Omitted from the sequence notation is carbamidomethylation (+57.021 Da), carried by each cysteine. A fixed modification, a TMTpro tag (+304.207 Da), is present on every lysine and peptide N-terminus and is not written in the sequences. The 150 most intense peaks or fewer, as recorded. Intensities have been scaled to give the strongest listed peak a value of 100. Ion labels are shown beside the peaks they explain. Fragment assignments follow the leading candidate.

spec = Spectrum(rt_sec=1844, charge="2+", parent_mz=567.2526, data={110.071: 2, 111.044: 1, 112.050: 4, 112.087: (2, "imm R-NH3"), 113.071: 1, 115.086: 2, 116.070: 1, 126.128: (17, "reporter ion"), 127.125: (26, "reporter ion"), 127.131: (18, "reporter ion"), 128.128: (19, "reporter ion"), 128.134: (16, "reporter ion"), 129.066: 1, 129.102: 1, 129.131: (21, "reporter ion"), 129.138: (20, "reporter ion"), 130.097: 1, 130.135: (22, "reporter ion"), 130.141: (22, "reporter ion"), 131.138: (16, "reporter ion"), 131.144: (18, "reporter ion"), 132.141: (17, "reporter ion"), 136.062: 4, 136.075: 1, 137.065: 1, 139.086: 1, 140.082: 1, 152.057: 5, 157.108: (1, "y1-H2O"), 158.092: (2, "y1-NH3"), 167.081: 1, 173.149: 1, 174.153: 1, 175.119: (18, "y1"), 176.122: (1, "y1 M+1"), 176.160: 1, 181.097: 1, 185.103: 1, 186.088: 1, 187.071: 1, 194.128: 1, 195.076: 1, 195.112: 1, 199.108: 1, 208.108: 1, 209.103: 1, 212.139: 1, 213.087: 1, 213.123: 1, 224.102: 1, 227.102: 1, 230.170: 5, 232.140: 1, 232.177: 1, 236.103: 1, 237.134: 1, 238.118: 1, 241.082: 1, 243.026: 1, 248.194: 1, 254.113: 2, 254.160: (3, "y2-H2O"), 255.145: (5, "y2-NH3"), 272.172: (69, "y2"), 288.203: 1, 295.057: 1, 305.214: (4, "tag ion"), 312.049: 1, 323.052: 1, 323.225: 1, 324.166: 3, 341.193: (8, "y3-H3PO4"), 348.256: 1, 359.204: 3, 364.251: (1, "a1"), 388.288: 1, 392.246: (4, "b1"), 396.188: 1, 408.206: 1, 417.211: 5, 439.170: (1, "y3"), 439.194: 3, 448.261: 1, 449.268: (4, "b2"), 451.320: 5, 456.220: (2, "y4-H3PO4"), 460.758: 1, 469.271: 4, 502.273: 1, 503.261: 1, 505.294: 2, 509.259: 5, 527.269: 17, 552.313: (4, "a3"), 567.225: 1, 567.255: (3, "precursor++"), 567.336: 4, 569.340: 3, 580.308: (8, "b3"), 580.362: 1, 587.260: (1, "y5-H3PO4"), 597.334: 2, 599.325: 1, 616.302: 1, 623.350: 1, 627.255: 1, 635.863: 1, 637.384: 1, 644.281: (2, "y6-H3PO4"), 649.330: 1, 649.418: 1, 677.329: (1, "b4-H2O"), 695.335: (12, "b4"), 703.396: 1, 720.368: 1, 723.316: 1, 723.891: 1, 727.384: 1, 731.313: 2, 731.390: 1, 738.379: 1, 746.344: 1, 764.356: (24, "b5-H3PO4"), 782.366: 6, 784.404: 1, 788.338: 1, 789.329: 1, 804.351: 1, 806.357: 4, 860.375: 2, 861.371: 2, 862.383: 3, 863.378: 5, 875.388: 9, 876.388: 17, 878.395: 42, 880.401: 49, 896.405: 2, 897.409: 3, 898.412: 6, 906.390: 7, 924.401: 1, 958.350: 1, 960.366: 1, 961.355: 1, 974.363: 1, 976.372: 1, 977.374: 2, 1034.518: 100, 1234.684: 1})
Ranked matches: {"SGMDS(+79.97)PR": "99%"}
PTMs: phosphorylation on S5; Calculated mass: 1132.4909 Da; Mass error: -0.2 ppm; Backbone bonds with an ion: 6 of 6; Protein: WAS/WASL-interacting protein family member 1 (Wipf1, Q8K1I7); Location: 395-401; Organism: Mus musculus; Residues whose order the peaks leave open: none

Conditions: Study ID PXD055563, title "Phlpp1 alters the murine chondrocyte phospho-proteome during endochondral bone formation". Biological source: Mus musculus. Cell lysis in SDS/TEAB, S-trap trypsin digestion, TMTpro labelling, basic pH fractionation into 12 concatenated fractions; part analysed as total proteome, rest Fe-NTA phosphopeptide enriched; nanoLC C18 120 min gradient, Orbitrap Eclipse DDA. Conditions of this sample: material: chondrocytes; extract: phosphopeptide enriched (Fe-NTA); fraction: 07. Proteins were cut into peptides with trypsin.